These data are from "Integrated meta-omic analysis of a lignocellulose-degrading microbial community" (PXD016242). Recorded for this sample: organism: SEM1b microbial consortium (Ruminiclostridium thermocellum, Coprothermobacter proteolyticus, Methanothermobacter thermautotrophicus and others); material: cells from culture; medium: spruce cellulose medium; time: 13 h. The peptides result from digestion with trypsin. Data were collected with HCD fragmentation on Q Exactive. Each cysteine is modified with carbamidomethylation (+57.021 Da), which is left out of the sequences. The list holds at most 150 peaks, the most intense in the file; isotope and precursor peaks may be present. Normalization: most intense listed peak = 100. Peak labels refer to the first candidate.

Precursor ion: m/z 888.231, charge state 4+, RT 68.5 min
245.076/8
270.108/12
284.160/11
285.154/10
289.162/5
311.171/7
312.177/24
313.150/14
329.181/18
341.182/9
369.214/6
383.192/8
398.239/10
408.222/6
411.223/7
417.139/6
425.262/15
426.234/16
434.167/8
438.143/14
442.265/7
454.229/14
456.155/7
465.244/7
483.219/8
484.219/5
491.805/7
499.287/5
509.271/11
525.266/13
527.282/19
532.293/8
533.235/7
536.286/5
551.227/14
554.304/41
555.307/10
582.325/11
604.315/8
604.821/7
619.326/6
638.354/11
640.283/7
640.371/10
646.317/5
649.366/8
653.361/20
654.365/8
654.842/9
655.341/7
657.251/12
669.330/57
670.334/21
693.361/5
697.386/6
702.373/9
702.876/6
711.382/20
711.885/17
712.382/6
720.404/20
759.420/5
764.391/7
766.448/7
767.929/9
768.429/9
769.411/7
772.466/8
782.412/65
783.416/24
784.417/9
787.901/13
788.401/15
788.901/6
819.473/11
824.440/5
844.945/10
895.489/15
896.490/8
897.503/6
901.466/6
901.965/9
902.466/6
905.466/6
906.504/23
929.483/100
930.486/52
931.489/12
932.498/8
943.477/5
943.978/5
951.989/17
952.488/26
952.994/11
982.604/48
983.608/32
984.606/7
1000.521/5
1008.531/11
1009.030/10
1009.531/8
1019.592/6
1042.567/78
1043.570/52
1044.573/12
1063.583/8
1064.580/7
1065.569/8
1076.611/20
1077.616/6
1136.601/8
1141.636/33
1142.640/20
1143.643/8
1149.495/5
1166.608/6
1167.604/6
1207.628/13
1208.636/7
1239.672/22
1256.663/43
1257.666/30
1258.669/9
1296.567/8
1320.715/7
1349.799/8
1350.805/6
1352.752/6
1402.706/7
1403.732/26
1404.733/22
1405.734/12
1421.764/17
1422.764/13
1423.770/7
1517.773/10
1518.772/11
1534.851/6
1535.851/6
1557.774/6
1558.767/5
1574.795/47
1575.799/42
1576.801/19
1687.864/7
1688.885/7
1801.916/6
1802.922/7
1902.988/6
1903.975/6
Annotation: y_7 929.48, y_8 1042.57, y_6 782.41, y_5 669.33, y_8 M+1 1043.57, y_7 M+1 930.49, y_13 1574.80, y_10 1256.66, y_13 M+1 1575.80, y_4 554.30, y_9 1141.64, y_10 M+1 1257.67, y_11 1403.73, y_16(2+) M+1 952.49, y_2 312.18, y_6 M+1 783.42, y_11 M+1 1404.73, y_5 M+1 670.33, b_15(2+) 711.38, y_9 M+1 1142.64, y_13 M+2 1576.80, b_6 527.28, internal-LTN 329.18, b_15(2+) M+1 711.89, b_15 1421.76, y_16(2+) 951.99, y_3 425.26, y_13(2+) M+1 788.40, internal-SGPA 313.15, internal-PGDLA 454.23, internal-PGDLAA 525.27, b_15 M+1 1422.76, y_13(2+) 787.90, internal-PGD 270.11, y_11 M+2 1405.73, y_8 M+2 1044.57, y_7 M+2 931.49, y_16(2+) M+2 952.99, b_3-H2O 284.16, y_12 M+1 1518.77, y_17(2+) 1008.53, b_6-H2O 509.27, b_7 640.37, y_4 M+1 555.31, y_12 1517.77, y_17(2+) M+1 1009.03, internal-NLG 285.15, y_11(2+) 702.37, y_15(2+) M+1 901.97, b_4-H2O 341.18, y_10 M+2 1258.67, y_6 M+2 784.42, b_16(2+) 767.93, b_16(2+) M+1 768.43, internal-GNFD 434.17, y_9 M+2 1143.64, b_22-NH3(2+) 1065.57, internal-PGDL 383.19, internal-DE 245.08, y_17(2+) M+2 1009.53, y_7 M+3 932.50, internal-AIEK 442.27, b_8 769.41, internal-LTN-H2O 311.17, b_15 M+2 1423.77, y_7(2+) 465.24, y_15 M+1 1802.92, internal-PAIE 411.22, b_16 1534.85, y_15(2+) 901.47, b_15(2+) M+2 712.38, b_12 1166.61, y_15 1801.92, y_15(2+) M+2 902.47, y_13(2+) M+2 788.90, b_16 M+1 1535.85, b_12 M+1 1167.60, y_11(2+) M+1 702.88, y_13-NH3 1557.77, y_16-NH3(2+) 943.48, a_6 499.29, y_16-NH3(2+) M+1 943.98, b_16-NH3(2+) 759.42, y_13-NH3 M+1 1558.77, y_11-H2O(2+) 693.36
Interpretation: ITSGPAIEKPGDLAAILTNLGNFDVLFIDEIHR
Probability correct: 99%
Molecular formula: C161H257N41O49
Calculated mass: 3548.8879 Da
Explained intensity: 69%
Source protein: Holliday junction branch migration complex subunit RuvB (ruvB, A3DBU4)
Species: Acetivibrio thermocellus
Neutral mass: 3548.895 Da